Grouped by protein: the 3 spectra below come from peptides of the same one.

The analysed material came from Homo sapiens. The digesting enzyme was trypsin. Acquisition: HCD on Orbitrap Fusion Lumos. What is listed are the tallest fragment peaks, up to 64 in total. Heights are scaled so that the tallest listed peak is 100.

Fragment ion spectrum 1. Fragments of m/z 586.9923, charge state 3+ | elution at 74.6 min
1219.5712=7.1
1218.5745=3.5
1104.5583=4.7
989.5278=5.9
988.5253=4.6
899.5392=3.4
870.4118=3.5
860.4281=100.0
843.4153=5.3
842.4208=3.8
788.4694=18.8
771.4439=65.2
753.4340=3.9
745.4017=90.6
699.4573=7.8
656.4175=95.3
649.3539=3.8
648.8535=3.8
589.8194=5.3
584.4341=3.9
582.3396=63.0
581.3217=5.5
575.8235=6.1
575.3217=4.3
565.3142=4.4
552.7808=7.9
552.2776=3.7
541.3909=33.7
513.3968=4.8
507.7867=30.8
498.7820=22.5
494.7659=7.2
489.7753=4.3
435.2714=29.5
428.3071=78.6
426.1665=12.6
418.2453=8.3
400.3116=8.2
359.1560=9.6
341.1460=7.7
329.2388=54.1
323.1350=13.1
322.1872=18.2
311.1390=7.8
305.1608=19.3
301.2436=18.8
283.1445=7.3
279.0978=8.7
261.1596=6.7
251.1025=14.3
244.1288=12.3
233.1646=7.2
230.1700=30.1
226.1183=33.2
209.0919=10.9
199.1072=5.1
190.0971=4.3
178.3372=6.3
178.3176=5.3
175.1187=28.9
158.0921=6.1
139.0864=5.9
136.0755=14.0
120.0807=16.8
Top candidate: VVLDDK[+229.1629]DYFLFR [99%]
Peak assignments:
- y_6, 860.4281
- y_5, 745.4017
- y_4, 582.3396
- b_7^2, 507.7867
- whole tag, 230.1700
- y_3, 435.2714
- y_1, 175.1187
- b_7-18^2, 498.7820
- y_2-17, 305.1608
- y_2, 322.1872
- imm. F, 120.0807
- internal-DY-28, 251.1025
- imm. Y, 136.0755
- internal-DYF, 426.1665
- internal-DY, 279.0978
- y_3-17, 418.2453
- internal-YF, 311.1390
- internal-YF-28, 283.1445
- internal-FL-28, 233.1646
- internal-FL, 261.1596
- y_1-17, 158.0921
- p-17^3, 581.3217
- y_4-17, 565.3142
- y_6-18, 842.4208
- b_6, 899.5392

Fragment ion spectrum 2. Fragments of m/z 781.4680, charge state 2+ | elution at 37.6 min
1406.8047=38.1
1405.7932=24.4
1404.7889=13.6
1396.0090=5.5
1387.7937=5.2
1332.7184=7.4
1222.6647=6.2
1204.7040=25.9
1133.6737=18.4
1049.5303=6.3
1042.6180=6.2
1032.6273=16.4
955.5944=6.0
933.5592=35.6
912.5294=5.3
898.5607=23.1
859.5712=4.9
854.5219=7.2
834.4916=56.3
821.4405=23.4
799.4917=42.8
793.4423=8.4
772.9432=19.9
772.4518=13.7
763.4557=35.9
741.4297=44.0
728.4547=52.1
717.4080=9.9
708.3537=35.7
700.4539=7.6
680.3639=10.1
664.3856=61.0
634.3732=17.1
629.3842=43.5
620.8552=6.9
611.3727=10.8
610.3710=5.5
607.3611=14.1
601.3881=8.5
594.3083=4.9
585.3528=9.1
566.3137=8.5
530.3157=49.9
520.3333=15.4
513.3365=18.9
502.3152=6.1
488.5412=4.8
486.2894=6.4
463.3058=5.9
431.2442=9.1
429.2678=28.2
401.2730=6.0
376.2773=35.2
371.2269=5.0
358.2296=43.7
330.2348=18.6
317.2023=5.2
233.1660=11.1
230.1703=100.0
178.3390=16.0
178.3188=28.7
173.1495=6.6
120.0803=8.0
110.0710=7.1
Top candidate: [+229.1629]-QATVVAVGSGSK[+229.1629] [99%]
Peak assignments:
- whole tag, 230.1703
- y_5, 664.3856
- y_7, 834.4916
- b_5, 728.4547
- b_3, 530.3157
- b_1, 358.2296
- b_4, 629.3842
- b_6, 799.4917
- y_6, 763.4557
- y_8, 933.5592
- y_1, 376.2773
- b_2, 429.2678
- y_11, 1204.7040
- b_7, 898.5607
- a_1, 330.2348
- y_10, 1133.6737
- y_9, 1032.6273
- y_3, 520.3333
- y_4, 607.3611
- b_4-18, 611.3727
- a_4, 601.3881
- a_5, 700.4539
- b_9, 1042.6180
- a_3, 502.3152
- a_2, 401.2730
- y_2, 463.3058

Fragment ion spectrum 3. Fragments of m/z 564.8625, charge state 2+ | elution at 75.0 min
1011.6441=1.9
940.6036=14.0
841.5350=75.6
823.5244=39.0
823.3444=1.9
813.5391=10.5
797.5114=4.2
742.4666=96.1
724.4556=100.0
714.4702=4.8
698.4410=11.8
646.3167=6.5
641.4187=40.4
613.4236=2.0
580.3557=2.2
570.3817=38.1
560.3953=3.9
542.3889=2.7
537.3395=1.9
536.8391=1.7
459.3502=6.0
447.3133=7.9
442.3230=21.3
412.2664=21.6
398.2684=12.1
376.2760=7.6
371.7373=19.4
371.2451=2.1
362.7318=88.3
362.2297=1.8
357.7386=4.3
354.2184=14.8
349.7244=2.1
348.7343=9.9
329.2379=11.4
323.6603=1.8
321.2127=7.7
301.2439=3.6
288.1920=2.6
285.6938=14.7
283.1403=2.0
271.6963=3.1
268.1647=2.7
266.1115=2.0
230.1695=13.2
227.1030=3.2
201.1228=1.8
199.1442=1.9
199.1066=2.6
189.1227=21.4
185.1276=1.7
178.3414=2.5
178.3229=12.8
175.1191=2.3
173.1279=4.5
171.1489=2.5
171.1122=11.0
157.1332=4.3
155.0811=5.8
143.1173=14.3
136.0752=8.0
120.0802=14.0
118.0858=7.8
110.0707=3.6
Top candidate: [+229.1629]-VLQATVVAV [99%]
Peak assignments:
- b_5-18, 724.4556
- b_5, 742.4666
- b_6, 841.5350
- b_4, 641.4187
- b_6-18, 823.5244
- b_3, 570.3817
- y_2, 189.1227
- b_2, 442.3230
- b_7, 940.6036
- whole tag, 230.1695
- b_1, 329.2379
- y_2-18, 171.1122
- a_6, 813.5391
- y_1, 118.0858
- a_5, 714.4702
- internal-TV-28, 173.1279
- a_1, 301.2439
- a_3, 542.3889
- y_3, 288.1920
- internal-VV-28, 171.1489
- a_4, 613.4236
- b_8, 1011.6441
- internal-VV, 199.1442
- internal-TV, 201.1228

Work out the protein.
10 kDa heat shock protein, mitochondrial (HSPE1, P61604).

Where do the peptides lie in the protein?
VLQATVVAV (41-49), QATVVAVGSGSK (43-54), VVLDDKDYFLFR (81-92).

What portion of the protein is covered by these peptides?
Sequence coverage is 25% (26 of 102 residues).